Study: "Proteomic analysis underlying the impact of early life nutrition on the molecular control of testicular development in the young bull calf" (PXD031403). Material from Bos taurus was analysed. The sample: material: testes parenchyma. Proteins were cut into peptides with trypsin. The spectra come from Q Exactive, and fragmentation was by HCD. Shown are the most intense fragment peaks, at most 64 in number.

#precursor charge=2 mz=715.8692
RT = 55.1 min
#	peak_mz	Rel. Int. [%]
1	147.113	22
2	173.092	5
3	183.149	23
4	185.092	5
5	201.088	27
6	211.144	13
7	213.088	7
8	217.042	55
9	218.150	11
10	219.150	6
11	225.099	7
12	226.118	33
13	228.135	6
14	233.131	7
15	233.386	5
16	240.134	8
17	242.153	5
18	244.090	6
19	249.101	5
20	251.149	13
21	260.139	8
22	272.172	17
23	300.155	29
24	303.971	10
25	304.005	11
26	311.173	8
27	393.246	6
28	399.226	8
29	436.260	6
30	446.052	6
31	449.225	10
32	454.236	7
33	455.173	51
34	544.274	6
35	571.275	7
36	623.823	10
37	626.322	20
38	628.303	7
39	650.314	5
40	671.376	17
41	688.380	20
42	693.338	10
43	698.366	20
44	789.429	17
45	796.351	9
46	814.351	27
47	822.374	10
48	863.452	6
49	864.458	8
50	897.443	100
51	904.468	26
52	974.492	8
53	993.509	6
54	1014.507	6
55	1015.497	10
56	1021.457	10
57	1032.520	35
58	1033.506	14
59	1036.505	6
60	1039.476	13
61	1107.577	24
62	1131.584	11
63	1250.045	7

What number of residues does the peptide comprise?
Length: 13 residues.

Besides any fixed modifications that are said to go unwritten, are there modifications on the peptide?
The answer is no.

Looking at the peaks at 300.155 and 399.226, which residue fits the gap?
A residue mass of 99.068, that of valine (V), matches the observed gap of 99.071.

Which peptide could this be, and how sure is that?
- AEVVQDTPALMTR	very high

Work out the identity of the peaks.
a2 at 173.092; b2 at 201.088; b3 at 300.155; b4 at 399.226; y6 at 688.380; y7 at 789.429; y8 at 904.468; y9-H2O at 1014.507; y9-NH3 at 1015.497; y9 at 1032.520; y10 at 1131.584

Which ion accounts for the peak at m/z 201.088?
What appears at m/z 201.088 is b2, namely the first 2 residues (AE), charge 1+.

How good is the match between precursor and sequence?
The theoretical value, m/z 715.8690, yields a relative error of +0.2 ppm.

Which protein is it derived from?
Nucleolar protein 8 (NOL8, F1MRB9), residues 980 to 992.

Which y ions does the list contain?
y6, y7, y8, y9 and y10.